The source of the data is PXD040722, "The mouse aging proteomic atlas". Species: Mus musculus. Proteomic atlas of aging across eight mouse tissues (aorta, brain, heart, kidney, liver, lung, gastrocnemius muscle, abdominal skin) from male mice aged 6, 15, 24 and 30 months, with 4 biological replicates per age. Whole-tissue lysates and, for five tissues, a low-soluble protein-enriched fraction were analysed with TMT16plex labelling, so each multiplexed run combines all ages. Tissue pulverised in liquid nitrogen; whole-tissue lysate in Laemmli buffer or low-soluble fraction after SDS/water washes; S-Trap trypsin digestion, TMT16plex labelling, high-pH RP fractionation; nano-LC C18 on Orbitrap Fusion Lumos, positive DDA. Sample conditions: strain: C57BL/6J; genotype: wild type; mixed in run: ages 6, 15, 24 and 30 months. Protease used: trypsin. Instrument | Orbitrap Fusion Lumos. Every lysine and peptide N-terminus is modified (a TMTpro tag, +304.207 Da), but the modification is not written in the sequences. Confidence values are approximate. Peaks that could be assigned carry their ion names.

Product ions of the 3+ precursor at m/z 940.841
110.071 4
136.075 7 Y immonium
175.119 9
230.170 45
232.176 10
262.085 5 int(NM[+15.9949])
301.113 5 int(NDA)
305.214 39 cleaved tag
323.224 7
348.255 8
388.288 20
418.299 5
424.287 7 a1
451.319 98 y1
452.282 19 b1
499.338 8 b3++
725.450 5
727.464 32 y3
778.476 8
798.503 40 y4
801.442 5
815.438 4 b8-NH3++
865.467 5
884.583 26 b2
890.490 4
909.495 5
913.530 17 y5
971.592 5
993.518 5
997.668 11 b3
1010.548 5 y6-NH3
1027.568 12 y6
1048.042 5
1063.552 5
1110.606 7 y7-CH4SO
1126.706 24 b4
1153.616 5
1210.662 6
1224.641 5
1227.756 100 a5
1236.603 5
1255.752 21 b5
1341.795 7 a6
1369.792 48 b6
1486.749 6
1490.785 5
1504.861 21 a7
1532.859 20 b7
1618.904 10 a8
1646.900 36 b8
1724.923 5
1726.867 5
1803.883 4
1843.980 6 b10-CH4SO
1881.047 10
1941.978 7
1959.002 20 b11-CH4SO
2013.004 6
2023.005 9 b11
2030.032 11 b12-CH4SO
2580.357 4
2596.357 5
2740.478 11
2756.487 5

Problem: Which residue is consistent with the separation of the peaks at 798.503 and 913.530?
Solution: Taking the difference yields 115.027, in agreement with aspartate (D), residue mass 115.027.

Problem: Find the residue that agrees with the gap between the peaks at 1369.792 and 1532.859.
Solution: The step is 163.067; tyrosine (Y) has residue mass 163.063 and matches it.

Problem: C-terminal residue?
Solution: Residue: lysine (K).

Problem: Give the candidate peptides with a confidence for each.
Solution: FKLEENYNM[+15.9949]NDALYK
ID confidence: almost certain

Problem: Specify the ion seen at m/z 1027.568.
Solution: That peak, m/z 1027.568, is y6: the last 6 residues (NDALYK), charge 1+.

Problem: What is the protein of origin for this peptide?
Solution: Serpin B6 (Serpinb6, Q60854), residues 276 to 290 (not unique: other genes encoding it, 1).

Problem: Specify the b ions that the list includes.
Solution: b1, b2, b3, b4, b5, b6, b7, b8 and b11.

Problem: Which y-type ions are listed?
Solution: y1, y3, y4, y5 and y6.